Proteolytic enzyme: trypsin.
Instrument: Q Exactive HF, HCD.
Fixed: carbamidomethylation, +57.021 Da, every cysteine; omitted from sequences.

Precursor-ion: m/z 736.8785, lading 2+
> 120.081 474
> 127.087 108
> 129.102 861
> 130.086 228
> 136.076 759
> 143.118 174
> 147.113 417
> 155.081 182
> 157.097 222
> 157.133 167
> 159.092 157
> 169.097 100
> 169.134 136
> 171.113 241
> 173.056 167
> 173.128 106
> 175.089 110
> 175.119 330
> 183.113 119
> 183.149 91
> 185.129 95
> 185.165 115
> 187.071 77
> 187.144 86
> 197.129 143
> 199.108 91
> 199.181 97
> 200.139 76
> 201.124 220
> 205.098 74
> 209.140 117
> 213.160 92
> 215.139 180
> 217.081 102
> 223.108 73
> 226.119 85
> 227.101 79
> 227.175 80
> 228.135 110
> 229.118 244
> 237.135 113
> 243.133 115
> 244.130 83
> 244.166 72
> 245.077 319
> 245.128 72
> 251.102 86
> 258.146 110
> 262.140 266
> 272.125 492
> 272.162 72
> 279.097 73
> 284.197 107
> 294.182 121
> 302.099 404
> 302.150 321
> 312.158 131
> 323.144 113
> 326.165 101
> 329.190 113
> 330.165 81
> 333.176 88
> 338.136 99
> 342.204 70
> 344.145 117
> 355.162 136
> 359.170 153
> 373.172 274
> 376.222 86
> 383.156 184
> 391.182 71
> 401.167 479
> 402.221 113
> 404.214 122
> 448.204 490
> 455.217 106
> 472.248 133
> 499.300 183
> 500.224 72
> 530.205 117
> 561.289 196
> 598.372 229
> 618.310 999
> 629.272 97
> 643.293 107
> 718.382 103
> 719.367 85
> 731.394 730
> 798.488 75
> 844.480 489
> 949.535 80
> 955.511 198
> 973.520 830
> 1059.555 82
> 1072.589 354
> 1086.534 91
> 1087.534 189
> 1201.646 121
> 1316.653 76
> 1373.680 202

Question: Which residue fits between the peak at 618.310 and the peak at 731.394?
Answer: With a residue mass of 113.084, leucine or isoleucine (L/I) matches the gap of 113.084.

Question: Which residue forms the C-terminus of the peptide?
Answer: Lysine (K)

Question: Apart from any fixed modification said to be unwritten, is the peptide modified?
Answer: Modifications to report: none.

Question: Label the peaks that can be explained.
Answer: 147.113: y1 +K, 262.140: y2 +D, 391.182: y3 +E, 448.204: y4 +G, 561.289: y5 +L, 618.310: y6 +G, 731.394: y7 +L, 844.480: y8 +I, 973.520: y9 +E, 1072.589: y10 +V, 1316.653: y12 +DE, 1373.680: y13 +G, 157.097: b2 +VG, 272.125: b3 +D, 401.167: b4 +E, 629.272: b6 +VE, 130.086: y1-NH3, 373.172: y3-H2O, 955.511: y9-H2O, 383.156: b4-H2O, 129.102: a2, 244.130: a3, 143.118: internal LG-CO, 171.113: internal LG, 173.056: internal GD, 187.071: internal GE, 199.181: internal IL-CO, 201.124: internal EV-CO, 215.139: internal EI-CO, 217.081: internal DE-CO, 227.175: internal IL, 228.135: internal GLG, 229.118: internal EV, 243.133: internal EI, 245.077: internal DE, 284.197: internal ILG, 302.099: internal GDE, 342.204: internal VEI, 344.145: internal DEV

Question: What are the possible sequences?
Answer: VGDEVEILGLGEDK
Confidence: high, 99%
Next best: none found